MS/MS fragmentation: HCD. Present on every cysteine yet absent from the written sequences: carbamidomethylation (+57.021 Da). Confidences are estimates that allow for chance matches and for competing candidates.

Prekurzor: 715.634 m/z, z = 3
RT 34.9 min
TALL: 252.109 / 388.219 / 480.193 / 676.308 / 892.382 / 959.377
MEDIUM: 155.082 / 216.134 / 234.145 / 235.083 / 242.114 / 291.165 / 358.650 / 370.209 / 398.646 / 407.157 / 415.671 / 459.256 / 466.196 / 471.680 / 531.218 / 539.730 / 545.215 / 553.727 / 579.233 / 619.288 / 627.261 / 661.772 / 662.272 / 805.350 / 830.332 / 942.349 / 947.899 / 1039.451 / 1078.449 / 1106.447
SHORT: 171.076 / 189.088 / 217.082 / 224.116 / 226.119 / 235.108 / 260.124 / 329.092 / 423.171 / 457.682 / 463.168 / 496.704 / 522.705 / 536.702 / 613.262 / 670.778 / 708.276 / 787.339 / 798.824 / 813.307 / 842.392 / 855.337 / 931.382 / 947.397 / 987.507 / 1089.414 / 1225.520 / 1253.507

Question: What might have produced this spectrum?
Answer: NHCRFDEFFSEGCAPGSK
How sure: 0.99
Alternatives: none close

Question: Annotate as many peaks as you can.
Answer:
234.145 → y2
291.165 → y3
388.219 → y4
459.256 → y5
619.288 → y6
676.308 → y7
805.350 → y8
892.382 → y9
1039.451 → y10
947.397 → y16²⁺
252.109 → b2
830.332 → b6
415.671 → b6²⁺
959.377 → b7
480.193 → b7²⁺
1106.447 → b8
553.727 → b8²⁺
1253.507 → b9
627.261 → b9²⁺
670.778 → b10²⁺
216.134 → y2-H2O
370.209 → y4-H2O
787.339 → y8-H2O
235.083 → b2-NH3
813.307 → b6-NH3
407.157 → b6-NH3²⁺
942.349 → b7-NH3
471.680 → b7-NH3²⁺
1089.414 → b8-NH3
545.215 → b8-NH3²⁺
661.772 → b10-H2O²⁺
224.116 → a2
931.382 → a7
1078.449 → a8
1225.520 → a9
155.082 → internal PG
189.088 → internal SE-CO
217.082 → internal SE
226.119 → internal APG
235.108 → internal FS
242.114 → internal PGS
579.233 → internal CRFD
662.272 → b10-H2O²⁺ isotope
947.899 → y16²⁺ isotope

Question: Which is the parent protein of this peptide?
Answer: Serotransferrin (TF, P02787), residues 491 to 508.

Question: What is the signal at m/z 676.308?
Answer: That's y7 at m/z 676.308, in other words the last 7 residues (GCAPGSK), charge 1+.

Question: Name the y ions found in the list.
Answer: y2, y3, y4, y5, y6, y7, y8, y9, y10 and y16.

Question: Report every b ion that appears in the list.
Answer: b2, b6, b7, b8, b9 and b10.